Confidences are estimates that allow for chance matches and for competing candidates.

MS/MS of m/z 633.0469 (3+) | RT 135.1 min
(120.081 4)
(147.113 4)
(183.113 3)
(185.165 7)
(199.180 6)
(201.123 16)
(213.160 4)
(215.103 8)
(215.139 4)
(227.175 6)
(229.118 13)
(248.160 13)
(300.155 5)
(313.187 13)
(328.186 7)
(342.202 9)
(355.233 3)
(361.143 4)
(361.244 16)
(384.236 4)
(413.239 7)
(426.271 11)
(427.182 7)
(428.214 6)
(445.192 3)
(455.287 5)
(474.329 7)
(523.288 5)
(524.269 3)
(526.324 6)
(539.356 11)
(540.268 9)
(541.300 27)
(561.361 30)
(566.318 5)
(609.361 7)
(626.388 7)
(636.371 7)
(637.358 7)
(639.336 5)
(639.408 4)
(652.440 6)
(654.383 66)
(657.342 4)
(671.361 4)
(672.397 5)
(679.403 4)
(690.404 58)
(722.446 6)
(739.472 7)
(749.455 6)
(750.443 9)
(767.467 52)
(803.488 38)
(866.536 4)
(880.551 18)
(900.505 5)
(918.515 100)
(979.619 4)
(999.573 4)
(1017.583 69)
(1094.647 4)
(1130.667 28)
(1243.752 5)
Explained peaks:
147.113 y1
248.160 y2
361.244 y3
474.329 y4
561.361 y5
690.404 y6
803.488 y7
918.515 y8
1017.583 y9
1130.667 y10
1243.752 y11
229.118 b2
342.202 b3
413.239 b4
541.300 b5
654.383 b6
767.467 b7
880.551 b8
979.619 b9
1094.647 b10
672.397 y6-H2O
900.505 y8-H2O
999.573 y9-H2O
523.288 b5-H2O
524.269 b5-NH3
636.371 b6-H2O
637.358 b6-NH3
749.455 b7-H2O
750.443 b7-NH3
201.123 a2
626.388 a6
739.472 a7
185.165 internal IV-CO
199.180 internal LL-CO
213.160 internal IV
215.103 internal VD
215.139 internal LT
227.175 internal LL
300.155 internal DLA
313.187 internal LAQ
328.186 internal IVD
355.233 internal QLL
426.271 internal LAQL
428.214 internal DLAQ
445.192 internal DIES
Matches:
* LDLAQLLIVDIESILTK, 99%
Mods: none
Chemical formula: C87H153N19O27
Calculated monoisotopic mass: 1896.1183 Da
Precursor error: +0.3 ppm
Share of listed intensity explained: 88%
Bonds covered: 15 of 16
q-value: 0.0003
From protein: Glutamate decarboxylase (GAD1, Q04792)
Taxon: Saccharomyces cerevisiae
Precursor neutral mass: 1896.119 Da
Order taken from the database: L1-D2

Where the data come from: Sample origin: Saccharomyces cerevisiae. Purified proteins crosslinked with BS3 (or EDC/NHS), resolved by SDS-PAGE, bands reduced, alkylated, digested with GluC plus trypsin or trypsin only; EASY-Spray 50 cm C18 nanoLC, Orbitrap Fusion Lumos, high/high MS and MS2 in Orbitrap. The sample: material: recombinant full-length Sgo1 with condensin holo-complex; treatment: BS3 crosslinking; extract: gel band, GluC then trypsin digest. Proteins were proteolysed with trypsin. Instrument | Orbitrap Fusion Lumos.